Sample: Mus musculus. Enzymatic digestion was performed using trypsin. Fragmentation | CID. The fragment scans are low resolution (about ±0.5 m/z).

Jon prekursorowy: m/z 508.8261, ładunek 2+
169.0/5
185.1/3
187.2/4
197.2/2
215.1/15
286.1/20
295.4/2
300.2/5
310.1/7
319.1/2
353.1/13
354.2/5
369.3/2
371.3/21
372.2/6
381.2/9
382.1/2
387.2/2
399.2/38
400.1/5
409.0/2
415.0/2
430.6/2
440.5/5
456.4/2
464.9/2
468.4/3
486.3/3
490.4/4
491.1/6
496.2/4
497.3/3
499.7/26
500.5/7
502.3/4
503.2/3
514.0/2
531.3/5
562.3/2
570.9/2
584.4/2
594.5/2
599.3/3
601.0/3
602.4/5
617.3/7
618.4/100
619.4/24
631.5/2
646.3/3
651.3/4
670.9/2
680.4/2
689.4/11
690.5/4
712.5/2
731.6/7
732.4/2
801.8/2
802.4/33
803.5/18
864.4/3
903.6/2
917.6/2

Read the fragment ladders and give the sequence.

The precursor at m/z 508.8261 with charge 2+ has a neutral mass of 1015.638 Da.

Beginning at water plus a proton (19.018), read the y ions from the C-terminus:
y(n) 618.4: +599.4 = an unread stretch
y(n) 731.6: +113.2 = L/I
y(n) 802.4: +70.8 = A
y(n) 917.6: +115.2 = D
Last y -> MH+ (whole peptide): 99.0 = V

From the N-terminus, the b series, with one proton (1.007) as its origin:
b2 215.1: +214.1 = possibly D + V, or L/I + T (order not shown)
b3 286.1: +71.0 = A
b4 399.2: +113.1 = L/I
b5 496.2: +97.0 = P
b(n) 864.4: +368.2 = an unread stretch
From: last b ion; to: whole peptide (MH+ - H2O); difference: 134.2 = an unread stretch

From these steps alone: VDALP<368.2><134.2>. Any L could be I.

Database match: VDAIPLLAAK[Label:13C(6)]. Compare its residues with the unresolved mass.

368.2 Da is LLAA, whose residues add up to 368.242.
134.2 Da is K[Label:13C(6)], whose residues add up to 134.115.
Whole peptide: calculated 1015.637 Da, measured 1015.638.

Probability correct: 0.99
Ion assignments:
a2: 187.2
b2: 215.1
b3: 286.1
a4: 371.3
b4-H2O: 381.2
b4-H2O 13C: 382.1
b4: 399.2
b4 13C: 400.1
b5: 496.2
precursor-H2O^2: 499.7
y6: 618.4
y6 13C: 619.4
y7: 731.6
y7 13C: 732.4
y8: 802.4
y8 13C: 803.5
b9: 864.4
y9: 917.6